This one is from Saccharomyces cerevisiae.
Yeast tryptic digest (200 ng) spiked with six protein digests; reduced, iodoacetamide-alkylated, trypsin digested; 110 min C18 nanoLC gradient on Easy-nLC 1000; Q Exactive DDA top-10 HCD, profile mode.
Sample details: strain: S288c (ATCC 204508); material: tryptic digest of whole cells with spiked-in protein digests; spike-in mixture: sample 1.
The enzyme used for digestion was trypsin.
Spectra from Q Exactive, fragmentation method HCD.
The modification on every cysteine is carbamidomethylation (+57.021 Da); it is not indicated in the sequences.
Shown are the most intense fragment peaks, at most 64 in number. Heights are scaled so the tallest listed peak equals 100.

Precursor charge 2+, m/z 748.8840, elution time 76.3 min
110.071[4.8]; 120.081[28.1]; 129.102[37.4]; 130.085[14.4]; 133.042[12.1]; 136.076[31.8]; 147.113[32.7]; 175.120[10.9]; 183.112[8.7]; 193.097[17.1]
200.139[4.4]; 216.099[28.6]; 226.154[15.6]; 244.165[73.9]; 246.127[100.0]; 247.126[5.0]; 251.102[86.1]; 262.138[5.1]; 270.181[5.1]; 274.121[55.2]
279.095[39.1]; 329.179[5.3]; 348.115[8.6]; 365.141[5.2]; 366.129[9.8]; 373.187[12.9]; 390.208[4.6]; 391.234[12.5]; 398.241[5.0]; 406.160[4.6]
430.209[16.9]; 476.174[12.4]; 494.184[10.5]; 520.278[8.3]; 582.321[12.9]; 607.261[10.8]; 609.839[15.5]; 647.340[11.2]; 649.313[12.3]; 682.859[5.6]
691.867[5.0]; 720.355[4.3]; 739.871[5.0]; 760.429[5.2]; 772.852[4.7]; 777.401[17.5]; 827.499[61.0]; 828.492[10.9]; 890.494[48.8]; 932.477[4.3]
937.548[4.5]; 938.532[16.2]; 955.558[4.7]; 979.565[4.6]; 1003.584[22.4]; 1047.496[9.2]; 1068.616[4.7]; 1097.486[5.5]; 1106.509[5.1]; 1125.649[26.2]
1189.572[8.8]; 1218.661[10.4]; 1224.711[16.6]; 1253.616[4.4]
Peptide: DYSQILKEEFPK [99%]
Modified residues: none
Calculated mass: 1495.7559 Da
Precursor mass error: -1.6 ppm
Matched intensity: 56%
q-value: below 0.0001
Species: Saccharomyces cerevisiae
Precursor neutral mass: 1495.753 Da
Order not fixed by the main ion series: D1-Y2
Matched peaks:
110.071[4.8] "unknown"; 120.081[28.1] "immonium F"; 129.102[37.4] "y1-H2O"; 130.085[14.4] "y1-NH3"; 133.042[12.1] "unknown"; 136.076[31.8] "immonium Y"; 147.113[32.7] "y1"; 175.120[10.9] "unknown"; 183.112[8.7] "unknown"; 193.097[17.1] "unknown"
200.139[4.4] "unknown"; 216.099[28.6] "int SQ"; 226.154[15.6] "y2-H2O"; 244.165[73.9] "y2"; 246.127[100.0] "unknown"; 247.126[5.0] "unknown"; 251.102[86.1] "a2"; 262.138[5.1] "unknown"; 270.181[5.1] "unknown"; 274.121[55.2] "unknown"
279.095[39.1] "b2"; 329.179[5.3] "int SQI"; 348.115[8.6] "b3-H2O"; 365.141[5.2] "unknown"; 366.129[9.8] "b3"; 373.187[12.9] "unknown"; 390.208[4.6] "unknown"; 391.234[12.5] "y3"; 398.241[5.0] "unknown"; 406.160[4.6] "int EEF"
430.209[16.9] "unknown"; 476.174[12.4] "b4-H2O"; 494.184[10.5] "b4"; 520.278[8.3] "y4"; 582.321[12.9] "unknown"; 607.261[10.8] "b5"; 609.839[15.5] "y10++"; 647.340[11.2] "unknown"; 649.313[12.3] "y5"; 682.859[5.6] "y11-NH3++"
691.867[5.0] "unknown"; 720.355[4.3] "b6"; 739.871[5.0] "precursor-H2O++"; 760.429[5.2] "unknown"; 772.852[4.7] "unknown"; 777.401[17.5] "y6"; 827.499[61.0] "unknown"; 828.492[10.9] "unknown"; 890.494[48.8] "y7"; 932.477[4.3] "unknown"
937.548[4.5] "unknown"; 938.532[16.2] "unknown"; 955.558[4.7] "unknown"; 979.565[4.6] "unknown"; 1003.584[22.4] "y8"; 1047.496[9.2] "unknown"; 1068.616[4.7] "unknown"; 1097.486[5.5] "unknown"; 1106.509[5.1] "unknown"; 1125.649[26.2] "unknown"
1189.572[8.8] "unknown"; 1218.661[10.4] "y10"; 1224.711[16.6] "unknown"; 1253.616[4.4] "b10"
Another precursor seems to contribute: CIVGLQPNGTIVVK (2+, m/z 749.43): b2 274.121, b3 373.187, b4 430.209, y8 827.499, y9 955.558